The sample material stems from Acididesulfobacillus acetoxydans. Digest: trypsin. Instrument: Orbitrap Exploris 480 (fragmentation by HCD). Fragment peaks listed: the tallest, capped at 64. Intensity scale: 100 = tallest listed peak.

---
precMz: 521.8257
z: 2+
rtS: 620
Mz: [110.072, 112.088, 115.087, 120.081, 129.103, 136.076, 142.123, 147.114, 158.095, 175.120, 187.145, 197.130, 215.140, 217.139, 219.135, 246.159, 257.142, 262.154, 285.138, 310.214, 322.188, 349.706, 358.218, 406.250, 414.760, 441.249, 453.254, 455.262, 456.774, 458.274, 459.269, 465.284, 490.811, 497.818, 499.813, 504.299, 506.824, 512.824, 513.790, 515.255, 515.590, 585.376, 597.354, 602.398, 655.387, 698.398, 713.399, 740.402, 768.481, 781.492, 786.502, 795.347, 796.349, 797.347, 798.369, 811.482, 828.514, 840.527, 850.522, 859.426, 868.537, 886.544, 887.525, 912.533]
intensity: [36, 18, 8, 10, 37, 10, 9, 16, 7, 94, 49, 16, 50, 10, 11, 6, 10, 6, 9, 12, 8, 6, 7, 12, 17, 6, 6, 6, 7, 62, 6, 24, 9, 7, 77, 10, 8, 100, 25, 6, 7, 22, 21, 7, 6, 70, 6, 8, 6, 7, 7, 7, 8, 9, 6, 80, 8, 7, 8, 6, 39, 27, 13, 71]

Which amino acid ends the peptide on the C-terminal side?
R, arginine.

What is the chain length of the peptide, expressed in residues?
Length: 9 residues.

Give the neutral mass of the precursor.
Subtract 1.00728 from the m/z and multiply the result by 2: 1041.637 Da.

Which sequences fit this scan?
ITLTRPVSR, confident, 99%

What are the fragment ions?
ion	m/z
y(1) +R	175.120
y(2) +S	262.154
y(4) +PV	458.274
y(6)^2 +TR	358.218
y(7) +L	828.514
y(7)^2	414.760
y(8)^2 +T	465.284
b(2) +IT	215.140
b(5) +LTR	585.376
b(7) +PV	781.492
b(8) +S	868.537
y(1)-17	158.095
y(4)-17	441.249
y(5)-17	597.354
y(6)-17	698.398
y(6)-17^2	349.706
y(7)-17	811.482
y(7)-17^2	406.250
y(8)-17	912.533
y(8)-17^2	456.774
b(2)-18	197.130
b(3)-18	310.214
b(8)-18	850.522
a(2)	187.145
precursor-18^2	512.824
R-17 immonium	112.088

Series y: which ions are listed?
y1, y2, y4, y6, y7 and y8.

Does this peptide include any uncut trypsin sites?
No.

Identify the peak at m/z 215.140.
The peak at m/z 215.140 is b(2): the first 2 residues (IT), charge 1+.

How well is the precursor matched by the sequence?
By calculation the m/z is 521.8220, which means an error of +7.1 ppm.